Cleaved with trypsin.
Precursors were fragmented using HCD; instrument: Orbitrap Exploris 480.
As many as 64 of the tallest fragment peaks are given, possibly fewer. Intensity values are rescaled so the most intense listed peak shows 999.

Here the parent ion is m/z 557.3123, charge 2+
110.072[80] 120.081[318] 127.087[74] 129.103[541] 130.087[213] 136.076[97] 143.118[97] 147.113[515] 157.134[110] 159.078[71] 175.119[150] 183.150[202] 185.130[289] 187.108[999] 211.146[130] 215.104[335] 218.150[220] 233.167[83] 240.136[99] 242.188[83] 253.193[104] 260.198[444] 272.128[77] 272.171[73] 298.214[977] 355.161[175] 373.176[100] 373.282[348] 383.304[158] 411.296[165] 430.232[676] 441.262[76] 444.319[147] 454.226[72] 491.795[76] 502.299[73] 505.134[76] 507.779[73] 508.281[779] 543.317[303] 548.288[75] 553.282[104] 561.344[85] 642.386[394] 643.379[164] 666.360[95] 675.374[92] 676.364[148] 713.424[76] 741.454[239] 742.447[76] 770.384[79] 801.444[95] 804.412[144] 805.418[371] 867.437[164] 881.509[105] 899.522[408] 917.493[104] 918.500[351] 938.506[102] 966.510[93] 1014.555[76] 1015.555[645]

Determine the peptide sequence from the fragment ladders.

The precursor, m/z 557.3123 with charge state 2+, has neutral mass 1112.610 Da.

We read the y series from the C-terminus, starting from water plus a proton (19.018):
y1 147.113: +128.095 = K
y2 218.150: +71.037 = A
y4 430.232: +212.082 = perhaps D + P (order unknown)
y5 543.317: +113.085 = L/I
y6 642.386: +99.069 = V
y7 741.454: +99.068 = V
y9 899.522: +158.068 = perhaps A + S, or G + T (order unknown)
Gap from the last y ion to MH+: 214.10 = perhaps D + V (order unknown)

b ions in order from the N-terminus, measured from a proton (1.007):
b2 215.104: +214.097 = perhaps D + V (order unknown)
b3 272.128: +57.024 = G
b4 373.176: +101.048 = T

Putting the steps together: [gap 214.097]GTVVL[gap 212.082]AK. This is not a full sequence. L stands for leucine or isoleucine, which have the same mass.

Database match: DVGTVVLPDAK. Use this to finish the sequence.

214.097 Da is DV, whose residues add up to 214.095.
212.082 Da is PD, whose residues add up to 212.080.
Whole peptide: calculated 1112.608 Da, measured 1112.610.

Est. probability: 0.99
Explained peaks: [(147.113, "y1"), (218.150, "y2"), (430.232, "y4"), (543.317, "y5"), (642.386, "y6"), (741.454, "y7"), (899.522, "y9"), (215.104, "b2"), (272.128, "b3"), (373.176, "b4"), (129.103, "y1-H2O"), (130.087, "y1-NH3"), (881.509, "y9-H2O"), (441.262, "y9-H2O(2+)"), (355.161, "b4-H2O"), (187.108, "a2")]